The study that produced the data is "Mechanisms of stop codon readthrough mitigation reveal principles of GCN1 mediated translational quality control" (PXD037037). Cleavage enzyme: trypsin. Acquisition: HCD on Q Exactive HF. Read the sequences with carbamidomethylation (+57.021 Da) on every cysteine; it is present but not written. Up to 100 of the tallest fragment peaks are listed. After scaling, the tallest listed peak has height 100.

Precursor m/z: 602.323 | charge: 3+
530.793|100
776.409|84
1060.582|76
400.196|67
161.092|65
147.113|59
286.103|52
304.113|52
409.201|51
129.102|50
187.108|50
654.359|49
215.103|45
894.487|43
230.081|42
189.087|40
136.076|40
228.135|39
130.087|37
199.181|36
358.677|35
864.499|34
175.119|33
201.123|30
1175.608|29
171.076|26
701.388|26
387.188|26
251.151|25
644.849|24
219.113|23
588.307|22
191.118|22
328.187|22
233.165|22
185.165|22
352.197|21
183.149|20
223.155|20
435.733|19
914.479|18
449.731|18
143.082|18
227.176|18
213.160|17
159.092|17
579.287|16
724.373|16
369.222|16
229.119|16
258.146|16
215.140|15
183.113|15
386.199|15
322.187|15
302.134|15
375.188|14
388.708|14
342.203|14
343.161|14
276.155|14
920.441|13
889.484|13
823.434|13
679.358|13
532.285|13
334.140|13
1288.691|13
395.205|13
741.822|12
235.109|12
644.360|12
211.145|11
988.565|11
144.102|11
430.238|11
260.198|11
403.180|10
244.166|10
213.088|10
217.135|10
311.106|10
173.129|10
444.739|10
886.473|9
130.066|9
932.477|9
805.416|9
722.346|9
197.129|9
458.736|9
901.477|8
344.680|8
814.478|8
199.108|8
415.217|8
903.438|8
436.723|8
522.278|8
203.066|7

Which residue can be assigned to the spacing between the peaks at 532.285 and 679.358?
The two peaks differ by 147.073; this matches phenylalanine (F), residue mass 147.068.

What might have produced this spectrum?
HLEAAGHTVIPFYPPR (prob. 99%)

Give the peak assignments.
y_1 175.119 | y_3 369.222 | y_4 532.285 | y_5 679.358 | y_6 776.409 | y_6++ 388.708 | y_7 889.484 | y_8 988.565 | b_2 251.151 | b_6 579.287 | b_7++ 358.677 | b_8++ 409.201 | b_9++ 458.736 | b_8-H2O++ 400.196 | b_9-H2O++ 449.731 | a_2 223.155 | a_3 352.197 | int GHTV 395.205 | Y immonium 136.076
Apparently also in the isolation window: TSDVLLDPYRPGTLEK, 3+, precursor 601.99. Ions: y_1 147.113 | b_2 189.087 | y_2 276.155 | b_3 304.113 | b_4 403.180 | y_6 644.360 | y_9 1060.582 | y_10 1175.608 | y_11 1288.691